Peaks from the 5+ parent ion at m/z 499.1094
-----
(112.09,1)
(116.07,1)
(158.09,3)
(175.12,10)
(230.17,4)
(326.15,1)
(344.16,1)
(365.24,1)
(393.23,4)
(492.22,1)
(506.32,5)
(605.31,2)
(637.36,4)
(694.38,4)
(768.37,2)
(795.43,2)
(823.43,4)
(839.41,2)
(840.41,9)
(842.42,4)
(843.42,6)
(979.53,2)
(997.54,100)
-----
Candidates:
#1 [TMT6plex]-K[TMT6plex]K[TMT6plex]NVLTNVLRPDNHR, 60%
Measured neutral mass: 2490.511 Da
Ions assigned: 175.12: y1, 230.17: whole tag, 158.09: y1-NH3, 112.09: immonium R-NH3

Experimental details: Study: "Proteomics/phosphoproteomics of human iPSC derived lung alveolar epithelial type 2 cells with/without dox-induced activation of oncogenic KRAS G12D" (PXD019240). organism=Homo sapiens. Conditions of this sample: strain: iPSC line with NKX2-1 GFP and SFTPC tdTomato reporters; material: iPSC-derived alveolar epithelial type 2 cells; genotype: doxycycline-inducible KRAS G12D in AAVS1; extract: whole proteome; tmt mix: doxycycline vs vehicle. The proteins were cleaved with trypsin. The mass spectrometer was Q Exactive HF-X. The peak lists were processed by MaxQuant, which moves fragments of known charge to their 1+ m/z.